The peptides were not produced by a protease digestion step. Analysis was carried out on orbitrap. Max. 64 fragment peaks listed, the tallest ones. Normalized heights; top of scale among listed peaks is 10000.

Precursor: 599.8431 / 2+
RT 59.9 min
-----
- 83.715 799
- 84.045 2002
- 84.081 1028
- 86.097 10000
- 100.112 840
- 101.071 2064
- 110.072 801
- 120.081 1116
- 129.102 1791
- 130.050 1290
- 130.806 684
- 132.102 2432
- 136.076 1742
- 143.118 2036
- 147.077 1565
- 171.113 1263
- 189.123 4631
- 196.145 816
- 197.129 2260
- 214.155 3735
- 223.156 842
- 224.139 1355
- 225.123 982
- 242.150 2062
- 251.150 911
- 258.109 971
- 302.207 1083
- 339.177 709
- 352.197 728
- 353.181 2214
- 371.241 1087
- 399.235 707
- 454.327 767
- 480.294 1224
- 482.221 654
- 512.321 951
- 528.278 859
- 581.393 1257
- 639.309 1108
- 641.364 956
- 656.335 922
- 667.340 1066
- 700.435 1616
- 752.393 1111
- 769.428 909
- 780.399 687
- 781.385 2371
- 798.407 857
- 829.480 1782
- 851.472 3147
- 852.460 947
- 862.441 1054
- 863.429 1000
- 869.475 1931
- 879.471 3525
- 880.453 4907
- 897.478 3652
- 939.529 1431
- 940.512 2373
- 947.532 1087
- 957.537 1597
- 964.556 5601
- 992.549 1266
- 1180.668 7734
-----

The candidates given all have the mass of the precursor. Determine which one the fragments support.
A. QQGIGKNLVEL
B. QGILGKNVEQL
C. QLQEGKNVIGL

The answer is QLQEGKNVIGL, option C. Series b and y, matched ions: 1 for A, 2 for B and 9 for C.

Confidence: very high, 99%
Interpreted peaks: E-H2O immonium = 84.045 | K-NH3 immonium = 84.081 | L/I immonium = 86.097 | a1 = 101.071 | y1 = 132.102 | y2-H2O = 171.113 | y2 = 189.123 | a2 = 214.155 | b2-H2O = 224.139 | b2-NH3 = 225.123 | b2 = 242.150 | int QE = 258.109 | y3 = 302.207 | b3-H2O = 352.197 | b3-NH3 = 353.181 | int GKNV = 399.235 | b4-NH3 = 482.221 | b6-NH3 = 667.340 | y7 = 700.435 | b7-H2O = 780.399 | b7-NH3 = 781.385 | b7 = 798.407 | y8 = 829.480 | b8-H2O = 879.471 | b8-NH3 = 880.453 | b8 = 897.478 | y9-H2O = 939.529 | y9-NH3 = 940.512 | y9 = 957.537 | b9-H2O = 992.549